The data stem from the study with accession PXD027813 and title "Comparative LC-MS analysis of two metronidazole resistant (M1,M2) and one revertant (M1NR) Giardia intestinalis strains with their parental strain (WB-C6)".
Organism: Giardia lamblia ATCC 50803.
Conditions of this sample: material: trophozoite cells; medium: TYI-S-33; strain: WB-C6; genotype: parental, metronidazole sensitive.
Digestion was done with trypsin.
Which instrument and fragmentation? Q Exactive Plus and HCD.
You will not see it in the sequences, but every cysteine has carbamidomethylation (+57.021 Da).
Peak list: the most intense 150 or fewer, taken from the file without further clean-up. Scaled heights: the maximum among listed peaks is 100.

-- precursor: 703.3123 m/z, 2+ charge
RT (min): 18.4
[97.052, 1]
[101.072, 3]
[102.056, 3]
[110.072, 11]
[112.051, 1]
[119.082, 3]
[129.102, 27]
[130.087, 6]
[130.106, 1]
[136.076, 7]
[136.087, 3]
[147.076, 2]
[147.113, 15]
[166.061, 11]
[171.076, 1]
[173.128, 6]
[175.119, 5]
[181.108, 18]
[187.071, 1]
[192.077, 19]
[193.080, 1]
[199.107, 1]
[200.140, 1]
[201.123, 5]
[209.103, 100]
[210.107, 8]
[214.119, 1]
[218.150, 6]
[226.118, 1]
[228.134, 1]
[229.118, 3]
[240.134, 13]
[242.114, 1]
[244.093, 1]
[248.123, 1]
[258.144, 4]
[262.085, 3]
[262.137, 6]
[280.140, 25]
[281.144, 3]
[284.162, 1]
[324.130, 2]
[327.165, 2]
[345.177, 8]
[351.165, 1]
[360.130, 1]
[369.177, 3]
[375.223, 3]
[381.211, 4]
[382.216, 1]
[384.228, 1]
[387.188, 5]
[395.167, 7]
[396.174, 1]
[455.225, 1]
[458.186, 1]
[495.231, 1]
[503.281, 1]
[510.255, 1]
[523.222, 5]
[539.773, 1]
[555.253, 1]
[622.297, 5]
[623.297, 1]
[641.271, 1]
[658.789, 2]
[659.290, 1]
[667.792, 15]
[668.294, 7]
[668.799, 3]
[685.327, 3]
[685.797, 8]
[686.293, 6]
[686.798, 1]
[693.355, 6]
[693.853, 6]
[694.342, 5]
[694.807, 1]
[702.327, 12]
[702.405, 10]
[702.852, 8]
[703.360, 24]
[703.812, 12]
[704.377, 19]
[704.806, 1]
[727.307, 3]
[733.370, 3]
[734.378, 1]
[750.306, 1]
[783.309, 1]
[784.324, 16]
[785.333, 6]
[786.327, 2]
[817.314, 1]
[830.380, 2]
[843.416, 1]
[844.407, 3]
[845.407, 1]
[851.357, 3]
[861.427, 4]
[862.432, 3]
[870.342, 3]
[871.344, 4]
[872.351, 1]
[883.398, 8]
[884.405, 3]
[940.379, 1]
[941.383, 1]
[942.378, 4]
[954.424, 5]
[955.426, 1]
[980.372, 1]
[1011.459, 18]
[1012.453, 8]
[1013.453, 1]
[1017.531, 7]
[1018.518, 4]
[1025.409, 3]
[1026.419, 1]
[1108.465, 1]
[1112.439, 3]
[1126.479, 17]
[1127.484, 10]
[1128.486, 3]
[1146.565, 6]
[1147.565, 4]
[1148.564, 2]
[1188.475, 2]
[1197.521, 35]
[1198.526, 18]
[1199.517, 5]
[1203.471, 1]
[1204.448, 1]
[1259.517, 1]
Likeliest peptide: AHADGAVGGCEYAK
Estimated probability: 99%
Chemical formula: C58H88N18O21S
Calculated monoisotopic mass: 1404.6092 Da
Precursor mass error: +0.6 ppm
Intensity explained: 57%
Bonds covered: 11 of 13
Protein match: Uncharacterized protein (GSB_4852, V6U2H5)
Protein positions: 229-242
Residues whose order the peaks leave open: G5-A6, G9-C10
Peak assignments: 209.10: b2, 1197.52: y12, 129.10: y1-H2O, 280.14: b3, 181.11: a2, 1011.46: y10, 1198.53: y12 isotope, 1126.48: y11, 784.32: y7, 667.79: y13++, 147.11: y1, 110.07: immonium H, 1127.48: y11 isotope, 883.40: y8, 210.11: b2 isotope, 668.29: y13++ isotope, 395.17: b4, 136.08: immonium Y, 130.09: y1-NH3, 218.15: y2, 785.33: y7 isotope, 622.30: b7, 523.22: b6, 201.12: y2-NH3, 381.21: y3, 1128.49: y11 2nd isotope, 1025.41: b11, 884.41: y8 isotope, 281.14: b3 isotope, 727.31: y6, 668.80: y13++ 2nd isotope, 102.06: immonium E, 658.79: y13-H2O++, 1188.48: b12, 324.13: internal HAD, 244.09: internal ADG, 1108.47: y11-H2O, 510.26: y4, 396.17: b4 isotope, 659.29: y13-H2O++ isotope, 495.23: a6, 200.14: y2-H2O, 130.11: y1-H2O isotope, 1026.42: b11 isotope, 382.22: y3 isotope, 623.30: b7 isotope, 1259.52: b13, 228.13: internal GAV, 214.12: internal VGG, 187.07: internal AD
Likely also present: EKEGVQTEQIDK, 2+, precursor 702.36. Ions: 258.14: b2, 262.14: y2, 375.22: y3, 387.19: b3, 503.28: y4, 733.37: y6, 861.43: y7, 1146.57: y10